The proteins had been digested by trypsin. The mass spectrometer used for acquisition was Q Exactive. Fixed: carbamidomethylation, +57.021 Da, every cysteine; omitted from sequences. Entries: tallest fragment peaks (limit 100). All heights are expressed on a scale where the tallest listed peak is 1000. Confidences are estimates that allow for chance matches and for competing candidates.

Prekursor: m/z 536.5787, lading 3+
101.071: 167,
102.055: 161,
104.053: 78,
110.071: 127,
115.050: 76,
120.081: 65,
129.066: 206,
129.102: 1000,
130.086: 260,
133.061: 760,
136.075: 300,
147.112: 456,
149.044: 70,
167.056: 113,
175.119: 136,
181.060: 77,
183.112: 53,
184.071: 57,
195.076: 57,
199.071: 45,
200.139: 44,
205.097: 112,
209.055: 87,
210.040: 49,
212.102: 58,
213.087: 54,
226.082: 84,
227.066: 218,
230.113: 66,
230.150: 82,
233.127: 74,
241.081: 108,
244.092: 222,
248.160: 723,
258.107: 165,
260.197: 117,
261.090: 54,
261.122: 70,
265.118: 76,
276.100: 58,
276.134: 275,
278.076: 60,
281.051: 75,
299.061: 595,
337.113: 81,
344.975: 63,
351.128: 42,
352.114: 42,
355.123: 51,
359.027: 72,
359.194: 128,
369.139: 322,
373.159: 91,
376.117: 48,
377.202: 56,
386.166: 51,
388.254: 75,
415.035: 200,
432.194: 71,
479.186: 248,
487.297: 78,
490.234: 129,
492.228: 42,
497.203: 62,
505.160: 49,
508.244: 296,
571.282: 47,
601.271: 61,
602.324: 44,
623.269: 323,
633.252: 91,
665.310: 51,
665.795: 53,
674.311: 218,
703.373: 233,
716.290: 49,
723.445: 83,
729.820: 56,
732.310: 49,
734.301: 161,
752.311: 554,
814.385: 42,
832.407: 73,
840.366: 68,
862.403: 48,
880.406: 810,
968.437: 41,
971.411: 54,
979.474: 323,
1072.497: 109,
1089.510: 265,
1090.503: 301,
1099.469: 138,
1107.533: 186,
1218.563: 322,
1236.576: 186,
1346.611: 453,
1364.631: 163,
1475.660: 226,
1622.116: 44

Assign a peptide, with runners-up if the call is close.
* DQQEQVKEDMETK, near certain

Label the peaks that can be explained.
y1 +K (147.112), y2 +T (248.160), y3 +E (377.202), y4 +M (508.244), y5 +D (623.269), y6 +E (752.311), y7 +K (880.406), y8 +V (979.474), y9 +Q (1107.533), y10 +E (1236.576), y11 +Q (1364.631), b2 +DQ (244.092), y1-18 (129.102), y1-17 (130.086), y2-18 (230.150), y3-18 (359.194), y4-18 (490.234), y6-18 (734.301), y7-18 (862.403), y7-17(2+) (432.194), y9-17 (1090.503), y10-18 (1218.563), y11-18 (1346.611), y11-17(2+) (674.311), y12-17 (1475.660), b2-18 (226.082), b2-17 (227.066), b3-17 (355.123), b8-17 (968.437), int QE-28 (230.113), int QE (258.107), int ME (261.090), int EDM (376.117), int QQE (386.166), int EDME (505.160), Imm-Q (101.071), Imm-E (102.055), Imm-M (104.053)

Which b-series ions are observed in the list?
b2.

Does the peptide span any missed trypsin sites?
1 (after K7).